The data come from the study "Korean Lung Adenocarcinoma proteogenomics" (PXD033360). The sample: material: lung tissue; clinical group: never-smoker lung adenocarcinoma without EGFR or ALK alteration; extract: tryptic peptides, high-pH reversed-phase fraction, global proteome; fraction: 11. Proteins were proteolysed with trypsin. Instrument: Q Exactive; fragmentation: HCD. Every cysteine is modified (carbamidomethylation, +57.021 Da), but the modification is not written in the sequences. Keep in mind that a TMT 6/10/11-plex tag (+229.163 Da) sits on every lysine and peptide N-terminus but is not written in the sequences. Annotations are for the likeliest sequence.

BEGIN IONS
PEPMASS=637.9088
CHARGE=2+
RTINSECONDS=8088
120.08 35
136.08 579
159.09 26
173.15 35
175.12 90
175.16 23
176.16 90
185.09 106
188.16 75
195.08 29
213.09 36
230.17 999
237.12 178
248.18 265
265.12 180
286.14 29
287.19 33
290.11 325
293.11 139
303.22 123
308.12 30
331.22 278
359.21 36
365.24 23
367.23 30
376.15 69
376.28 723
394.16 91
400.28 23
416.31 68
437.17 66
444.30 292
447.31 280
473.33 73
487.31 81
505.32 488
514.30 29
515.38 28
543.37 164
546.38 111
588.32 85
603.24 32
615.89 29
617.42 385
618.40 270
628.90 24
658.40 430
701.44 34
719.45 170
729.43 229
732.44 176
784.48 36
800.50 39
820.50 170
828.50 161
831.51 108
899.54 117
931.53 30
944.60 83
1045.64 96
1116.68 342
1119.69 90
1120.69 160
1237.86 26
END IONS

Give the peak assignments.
{"whole tag": 230.17, "y1": 376.28, "b4": 658.40, "y4": 617.42, "b2": 444.30, "y2": 447.31, "b1": 331.22, "b5": 729.43, "y5": 732.44, "b3": 543.37, "b6": 828.50, "a1": 303.22, "b7": 899.54, "y3": 546.38, "y6": 831.51, "y7": 944.60, "a2": 416.31, "a6": 800.50, "a5": 701.44, "internal VDA": 286.14, "a3": 515.38, "precursor-H2O++": 628.90}

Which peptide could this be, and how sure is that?
TLVDAVAK (confidence 0.99)

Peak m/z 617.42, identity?
The identity of the m/z 617.42 peak is y4: the last 4 residues (AVAK), charge 1+.

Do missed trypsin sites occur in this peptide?
Zero.

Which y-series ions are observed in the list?
y1, y2, y3, y4, y5, y6 and y7.

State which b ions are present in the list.
b1, b2, b3, b4, b5, b6 and b7.